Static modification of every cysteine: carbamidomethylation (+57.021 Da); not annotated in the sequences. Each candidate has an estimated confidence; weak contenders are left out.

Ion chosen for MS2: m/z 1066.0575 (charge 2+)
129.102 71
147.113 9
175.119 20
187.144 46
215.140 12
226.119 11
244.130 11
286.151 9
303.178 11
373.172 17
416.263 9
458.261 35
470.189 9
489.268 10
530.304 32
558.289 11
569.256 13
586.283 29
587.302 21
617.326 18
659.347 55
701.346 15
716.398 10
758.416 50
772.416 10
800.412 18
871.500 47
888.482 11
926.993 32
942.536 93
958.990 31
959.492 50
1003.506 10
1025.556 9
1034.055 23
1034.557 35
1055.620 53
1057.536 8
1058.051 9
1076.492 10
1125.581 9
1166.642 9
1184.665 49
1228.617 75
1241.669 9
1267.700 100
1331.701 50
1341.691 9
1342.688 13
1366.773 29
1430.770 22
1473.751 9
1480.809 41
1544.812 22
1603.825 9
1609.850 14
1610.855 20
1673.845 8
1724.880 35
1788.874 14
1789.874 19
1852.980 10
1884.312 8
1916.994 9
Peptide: TIKDENVM[Oxidation]ELALVENIQR
P(correct): 0.99
Other candidates: none in contention
Formula: C90H155N25O32S
Precursor error: +0.6 ppm
Intensity explained: 78%
Cleavages seen: 16 of 17
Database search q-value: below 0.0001
Explained peaks: 175.119 is y1 | 187.144 is a2 | 215.140 is b2 | 244.130 is internal KD | 286.151 is y2-NH3 | 303.178 is y2 | 373.172 is internal KDE | 416.263 is y3 | 458.261 is b4 | 530.304 is y4 | 586.283 is b10-H2O²⁺ | 587.302 is b5 | 659.347 is y5 | 701.346 is b6 | 758.416 is y6 | 772.416 is a7 | 800.412 is b7 | 871.500 is y7 | 926.993 is y16-CH4SO²⁺ | 942.536 is y8 | 958.990 is y16²⁺ | 959.492 is y16²⁺ iso1 | 1034.055 is precursor-CH4SO²⁺ | 1034.557 is precursor-CH4SO²⁺ iso1 | 1055.620 is y9 | 1057.536 is precursor-NH3²⁺ | 1076.492 is b9 | 1125.581 is b10-CH4SO | 1184.665 is y10 | 1267.700 is y11-CH4SO | 1331.701 is y11 | 1366.773 is y12-CH4SO | 1430.770 is y12 | 1480.809 is y13-CH4SO | 1544.812 is y13 | 1609.850 is y14-CH4SO | 1610.855 is y14-CH4SO iso1 | 1673.845 is y14 | 1724.880 is y15-CH4SO | 1788.874 is y15 | 1789.874 is y15 iso1 | 1852.980 is y16-CH4SO
Likely also present: NDNNALM[Oxidation]IPQDATVQVQDK, 2+, precursor 1065.51. Ions: 147.113 is y1 | 489.268 is y4 | 617.326 is y5 | 716.398 is y6 | 888.482 is y8 | 1003.506 is y9 | 1228.617 is y11

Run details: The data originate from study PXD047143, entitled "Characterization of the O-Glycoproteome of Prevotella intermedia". The sample was obtained from Prevotella intermedia ATCC 25611 = DSM 20706. Experimental condition: strain: ATCC 25611. The digestion used trypsin. Source instrument: Orbitrap Fusion Lumos.